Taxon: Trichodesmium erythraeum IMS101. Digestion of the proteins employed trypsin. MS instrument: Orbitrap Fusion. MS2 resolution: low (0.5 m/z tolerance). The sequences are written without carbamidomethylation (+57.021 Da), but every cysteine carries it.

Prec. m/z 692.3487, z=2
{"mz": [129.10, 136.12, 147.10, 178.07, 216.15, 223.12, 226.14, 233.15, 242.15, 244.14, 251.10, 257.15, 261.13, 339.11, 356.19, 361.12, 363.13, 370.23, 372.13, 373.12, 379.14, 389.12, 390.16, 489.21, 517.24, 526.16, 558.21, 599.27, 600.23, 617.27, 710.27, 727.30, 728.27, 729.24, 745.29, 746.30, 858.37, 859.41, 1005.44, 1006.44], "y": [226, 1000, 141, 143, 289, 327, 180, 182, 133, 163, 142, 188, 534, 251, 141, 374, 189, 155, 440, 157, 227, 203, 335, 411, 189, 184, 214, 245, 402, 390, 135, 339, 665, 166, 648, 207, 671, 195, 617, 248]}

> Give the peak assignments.
147.10 → y1
261.13 → y2
390.16 → y3
489.21 → y4
617.27 → y5
745.29 → y6
858.37 → y7
1005.44 → y8
251.10 → b2
379.14 → b3
526.16 → b4
129.10 → y1-H2O
244.14 → y2-NH3
372.13 → y3-H2O
599.27 → y5-H2O
600.23 → y5-NH3
728.27 → y6-NH3
558.21 → y9-H2O++
233.15 → b2-H2O
361.12 → b3-H2O
223.12 → a2
729.24 → y6-NH3 M+1
746.30 → y6 M+1
859.41 → y7 M+1
1006.44 → y8 M+1

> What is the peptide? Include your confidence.
YSQFIQQVENK
How sure: almost certain
Other candidates: none

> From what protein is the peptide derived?
ATP-dependent zinc metalloprotease FtsH (ftsH, Q10Y67), residues 39 to 49.

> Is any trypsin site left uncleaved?
No site was missed.

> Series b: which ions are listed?
b2, b3 and b4.